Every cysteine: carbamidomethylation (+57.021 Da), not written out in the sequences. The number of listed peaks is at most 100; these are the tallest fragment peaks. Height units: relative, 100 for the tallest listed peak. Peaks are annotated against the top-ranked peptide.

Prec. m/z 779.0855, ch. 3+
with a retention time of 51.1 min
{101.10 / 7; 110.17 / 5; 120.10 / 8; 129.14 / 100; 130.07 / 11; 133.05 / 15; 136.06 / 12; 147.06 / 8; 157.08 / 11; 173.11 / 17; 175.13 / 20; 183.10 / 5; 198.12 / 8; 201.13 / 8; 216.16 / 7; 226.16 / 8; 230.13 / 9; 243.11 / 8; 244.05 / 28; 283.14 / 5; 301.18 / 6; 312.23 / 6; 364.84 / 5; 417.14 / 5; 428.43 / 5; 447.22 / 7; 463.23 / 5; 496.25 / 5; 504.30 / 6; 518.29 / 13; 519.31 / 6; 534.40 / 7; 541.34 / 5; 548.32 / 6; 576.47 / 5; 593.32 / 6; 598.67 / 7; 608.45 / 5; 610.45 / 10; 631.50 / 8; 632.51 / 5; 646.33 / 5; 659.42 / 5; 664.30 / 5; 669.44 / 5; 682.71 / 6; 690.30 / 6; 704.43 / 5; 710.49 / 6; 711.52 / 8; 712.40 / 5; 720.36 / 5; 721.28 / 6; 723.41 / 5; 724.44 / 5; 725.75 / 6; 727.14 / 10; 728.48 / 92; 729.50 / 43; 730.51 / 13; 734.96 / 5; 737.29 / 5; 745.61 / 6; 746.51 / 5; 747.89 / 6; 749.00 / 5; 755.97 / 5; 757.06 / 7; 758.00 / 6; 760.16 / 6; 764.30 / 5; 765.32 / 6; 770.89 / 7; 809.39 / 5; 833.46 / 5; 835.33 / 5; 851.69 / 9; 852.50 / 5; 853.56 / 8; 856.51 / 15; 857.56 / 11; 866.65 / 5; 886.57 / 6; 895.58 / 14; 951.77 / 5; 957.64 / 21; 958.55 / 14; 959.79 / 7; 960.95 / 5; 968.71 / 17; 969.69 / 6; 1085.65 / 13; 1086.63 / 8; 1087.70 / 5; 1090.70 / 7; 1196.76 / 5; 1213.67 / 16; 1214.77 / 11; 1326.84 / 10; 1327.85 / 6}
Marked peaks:
ion	m/z
imm F	120.10
a2+	129.14
imm Y	136.06
b2+	157.08
y1+	175.13
a3+	243.11
y4+	518.29
y4+ iso1	519.31
y5+	631.50
y18+++	727.14
y6+	728.48
y6+ iso1	729.50
y12++	745.61
y7+	856.51
y7+ iso1	857.56
y15++	895.58
y8+	957.64
y8+ iso1	958.55
y9+	1085.65
y9+ iso1	1086.63
y10+	1213.67
y10+ iso1	1214.77
y11+	1326.84
y11+ iso1	1327.85
ID: GVNQFGN[Deamidated]KYIQQTKPLTLER
Conf.: high, 85%
Alternatives: GVN[Deamidated]QFGNKYIQQTKPLTLER, very low, 5%
These differ only in where the modification sits.
Molecular formula: C104H167N29O32 | Monoisotopic mass: 2334.2332 Da | Precursor error: +0.6 ppm | Intensity explained: 48% | Bonds covered: 12 of 19 | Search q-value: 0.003 | Protein match: Cleavage and polyadenylation specificity factor subunit 5 (Nudt21, Q9CQF3) | Position in protein: 16-35

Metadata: Sample origin: Mus musculus. Cleavage enzyme: trypsin. Fragment m/z values are accurate only to about 0.5.